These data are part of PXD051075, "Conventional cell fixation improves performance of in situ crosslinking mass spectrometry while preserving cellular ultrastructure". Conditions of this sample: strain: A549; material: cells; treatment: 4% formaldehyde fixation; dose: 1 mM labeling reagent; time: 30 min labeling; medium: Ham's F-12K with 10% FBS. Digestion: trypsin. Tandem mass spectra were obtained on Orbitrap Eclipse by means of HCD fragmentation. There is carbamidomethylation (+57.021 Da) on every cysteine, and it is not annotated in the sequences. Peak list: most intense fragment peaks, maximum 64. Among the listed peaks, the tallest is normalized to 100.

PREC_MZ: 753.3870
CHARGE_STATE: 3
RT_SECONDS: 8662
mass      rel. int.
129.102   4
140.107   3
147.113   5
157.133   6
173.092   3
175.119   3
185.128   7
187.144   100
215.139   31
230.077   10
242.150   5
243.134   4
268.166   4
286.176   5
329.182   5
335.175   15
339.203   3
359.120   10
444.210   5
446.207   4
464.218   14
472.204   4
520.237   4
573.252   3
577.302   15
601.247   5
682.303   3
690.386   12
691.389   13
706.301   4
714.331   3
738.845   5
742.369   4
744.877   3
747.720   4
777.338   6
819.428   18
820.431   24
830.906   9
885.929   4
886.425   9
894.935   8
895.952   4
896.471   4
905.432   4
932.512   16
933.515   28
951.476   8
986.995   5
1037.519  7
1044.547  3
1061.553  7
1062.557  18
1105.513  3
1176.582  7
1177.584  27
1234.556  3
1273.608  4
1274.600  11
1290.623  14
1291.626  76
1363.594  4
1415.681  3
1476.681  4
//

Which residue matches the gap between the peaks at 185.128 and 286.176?
A difference of 101.048 is observed; it matches threonine (T), residue mass 101.048.

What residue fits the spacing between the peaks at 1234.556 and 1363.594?
Here the gap is 129.038, a match for glutamate (E) with its residue mass of 129.043.

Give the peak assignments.
175.119	y1
520.237	y4
706.301	y6
777.338	y7
905.432	y8
1105.513	y10
1234.556	y11
1363.594	y12
682.303	y12^2+
1476.681	y13
738.845	y13^2+
830.906	y14^2+
894.935	y15^2+
951.476	y16^2+
986.995	y17^2+
1037.519	y18^2+
185.128	b2
286.176	b3
885.929	y15-18^2+
886.425	y15-17^2+
268.166	b3-18
339.203	b4-18
157.133	a2
747.720	precursor-17^3+

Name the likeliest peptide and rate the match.
LATALQK[+56.0262]LEEAEKAADESER
Confidence in the match: good, 90%

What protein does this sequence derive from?
Tropomyosin beta chain (TPM2, P07951, Homo sapiens), residues 106 to 125; the same sequence is also encoded elsewhere (other genes: 3).

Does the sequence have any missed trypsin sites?
No cut occurred after K13, so the count is 1.

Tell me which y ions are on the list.
y1, y4, y6, y7, y8, y10, y11, y12, y13, y14, y15, y16, y17 and y18.